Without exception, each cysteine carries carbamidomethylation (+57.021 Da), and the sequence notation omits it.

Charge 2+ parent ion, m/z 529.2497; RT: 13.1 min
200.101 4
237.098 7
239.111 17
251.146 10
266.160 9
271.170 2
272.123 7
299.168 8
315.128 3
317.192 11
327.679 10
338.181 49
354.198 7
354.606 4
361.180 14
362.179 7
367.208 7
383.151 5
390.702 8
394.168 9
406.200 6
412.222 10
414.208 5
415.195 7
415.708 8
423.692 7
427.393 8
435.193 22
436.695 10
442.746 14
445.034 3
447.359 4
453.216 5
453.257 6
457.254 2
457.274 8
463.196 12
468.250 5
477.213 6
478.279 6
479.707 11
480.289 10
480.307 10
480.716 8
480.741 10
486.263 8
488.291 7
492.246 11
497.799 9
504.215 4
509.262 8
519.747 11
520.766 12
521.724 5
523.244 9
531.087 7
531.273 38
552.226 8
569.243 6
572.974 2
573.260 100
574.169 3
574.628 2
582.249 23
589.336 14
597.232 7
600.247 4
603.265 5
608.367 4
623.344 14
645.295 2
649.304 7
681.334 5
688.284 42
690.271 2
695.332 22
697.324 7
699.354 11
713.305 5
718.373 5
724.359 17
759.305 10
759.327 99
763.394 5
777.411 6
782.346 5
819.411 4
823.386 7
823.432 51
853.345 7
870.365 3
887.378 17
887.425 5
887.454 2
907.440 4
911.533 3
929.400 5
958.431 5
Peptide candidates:
1) VAQADPDADR (prob. 0.99)
Modified residues: none; Error: +1.2 ppm; Species: Caulobacter vibrioides; Residues the ladder does not order: P6-D7, A8-R10
Labelled peaks:
271.170 a3
299.168 b3
315.128 internal QAD
361.180 y3
435.193 y8-H2O 2+
479.707 y9 2+
573.260 y5
688.284 y6
697.324 b7
759.327 y7
870.365 y8-NH3
887.378 y8
958.431 y9

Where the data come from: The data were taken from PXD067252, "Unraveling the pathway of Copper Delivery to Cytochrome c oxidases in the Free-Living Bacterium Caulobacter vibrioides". Source organism: Caulobacter vibrioides NA1000. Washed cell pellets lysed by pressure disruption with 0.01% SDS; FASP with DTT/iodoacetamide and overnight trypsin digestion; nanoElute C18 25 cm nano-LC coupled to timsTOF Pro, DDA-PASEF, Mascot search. Recorded for this sample: strain: NA1000; material: whole cells. Enzymatic digestion was performed using trypsin. The instrument in this experiment was timsTOF Pro.